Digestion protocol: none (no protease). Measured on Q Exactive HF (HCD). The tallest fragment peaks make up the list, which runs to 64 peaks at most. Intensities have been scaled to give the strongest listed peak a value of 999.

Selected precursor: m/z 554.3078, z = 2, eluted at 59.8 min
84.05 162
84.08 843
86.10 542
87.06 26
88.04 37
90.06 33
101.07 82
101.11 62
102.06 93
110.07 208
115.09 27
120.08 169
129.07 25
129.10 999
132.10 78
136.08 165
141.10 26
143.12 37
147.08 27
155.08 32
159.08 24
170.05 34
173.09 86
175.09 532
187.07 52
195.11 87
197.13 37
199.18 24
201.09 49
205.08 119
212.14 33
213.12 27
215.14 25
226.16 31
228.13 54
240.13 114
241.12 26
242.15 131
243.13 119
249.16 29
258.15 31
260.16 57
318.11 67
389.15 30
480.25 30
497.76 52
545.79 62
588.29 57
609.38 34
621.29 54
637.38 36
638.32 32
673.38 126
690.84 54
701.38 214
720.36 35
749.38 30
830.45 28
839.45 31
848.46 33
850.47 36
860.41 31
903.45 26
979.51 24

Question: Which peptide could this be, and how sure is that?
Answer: KEESFKVQL - 0.99

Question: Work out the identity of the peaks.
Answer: imm E-H2O (84.05), imm K-NH3 (84.08), imm L/I (86.10), imm Q (101.07), a1 (101.11), imm E (102.06), imm F (120.08), y1 (132.10), b2-H2O (240.13), b2-NH3 (241.12), y2-H2O (242.15), y2-NH3 (243.13), b2 (258.15), y2 (260.16), b8-NH3++ (480.25), p-NH3++ (545.79), b5 (621.29), b6 (749.38), b7-H2O (830.45), b7 (848.46), y7 (850.47), y8 (979.51)

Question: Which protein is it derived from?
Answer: Adhesion G-protein coupled receptor V1 (ADGRV1, Q8WXG9), residues 3617 to 3625.